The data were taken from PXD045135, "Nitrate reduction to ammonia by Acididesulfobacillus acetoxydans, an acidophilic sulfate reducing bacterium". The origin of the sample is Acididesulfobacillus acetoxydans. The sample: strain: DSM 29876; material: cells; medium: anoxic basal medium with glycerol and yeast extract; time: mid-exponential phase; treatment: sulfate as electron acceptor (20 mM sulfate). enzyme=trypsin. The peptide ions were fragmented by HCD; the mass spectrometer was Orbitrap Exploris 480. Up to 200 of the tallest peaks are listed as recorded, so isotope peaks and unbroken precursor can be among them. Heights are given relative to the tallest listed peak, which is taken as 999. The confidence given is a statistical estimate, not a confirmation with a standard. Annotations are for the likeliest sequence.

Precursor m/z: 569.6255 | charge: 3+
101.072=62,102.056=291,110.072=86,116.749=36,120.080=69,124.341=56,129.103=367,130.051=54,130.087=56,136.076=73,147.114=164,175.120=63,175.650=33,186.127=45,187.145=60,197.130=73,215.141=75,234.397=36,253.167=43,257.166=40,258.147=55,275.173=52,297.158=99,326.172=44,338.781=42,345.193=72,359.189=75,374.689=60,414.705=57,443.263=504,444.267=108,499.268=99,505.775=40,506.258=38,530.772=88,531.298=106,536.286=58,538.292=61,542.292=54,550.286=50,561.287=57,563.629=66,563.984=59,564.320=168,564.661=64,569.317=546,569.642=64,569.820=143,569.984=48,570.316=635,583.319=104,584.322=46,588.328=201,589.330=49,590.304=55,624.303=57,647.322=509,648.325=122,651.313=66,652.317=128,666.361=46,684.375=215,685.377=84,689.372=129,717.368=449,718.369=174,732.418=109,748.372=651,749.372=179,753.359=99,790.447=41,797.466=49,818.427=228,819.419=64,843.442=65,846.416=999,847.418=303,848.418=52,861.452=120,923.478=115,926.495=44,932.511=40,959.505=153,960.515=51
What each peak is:
  101.072 immonium Q
  102.056 immonium E
  120.080 immonium F
  129.103 y1-H2O
  130.087 y1-NH3
  147.114 y1
  187.145 internal LT-CO
  197.130 internal LT-H2O
  215.141 internal LT
  253.167 b2-NH3
  258.147 y2-NH3
  275.173 y2
  297.158 internal PAQ
  359.189 b6²⁺
  374.689 y7²⁺
  414.705 b7-H2O²⁺
  443.263 y4
  444.267 y4+i
  530.772 b9²⁺
  531.298 b4
  550.286 b10-H2O²⁺
  563.629 parent-H2O³⁺
  583.319 y6-CH4SO
  584.322 y6-CH4SO+i
  588.328 b5
  589.330 b5+i
  590.304 y5
  624.303 b11-NH3²⁺
  647.322 y6
  648.325 y6+i
  684.375 y7-CH4SO
  685.377 y7-CH4SO+i
  689.372 a6
  717.368 b6
  718.369 b6+i
  748.372 y7
  749.372 y7+i
  843.442 y8-H2O
  846.416 b7
  847.418 b7+i
  848.418 b7+2i
  861.452 y8
  926.495 y9-CH4SO
  959.505 b8
  960.515 b8+i
Shortlist:
* IRFNGEELTGM[+15.9949]PAQK	confident
Modifications: oxidation on M11
Molecular formula: C73H119N21O24S
Precursor mass error: +5.2 ppm
Bond coverage: 10 of 14
Protein: ABC transporter (DEACI_0431, A0A8S0WE29)
Protein's organism: Acididesulfobacillus acetoxydans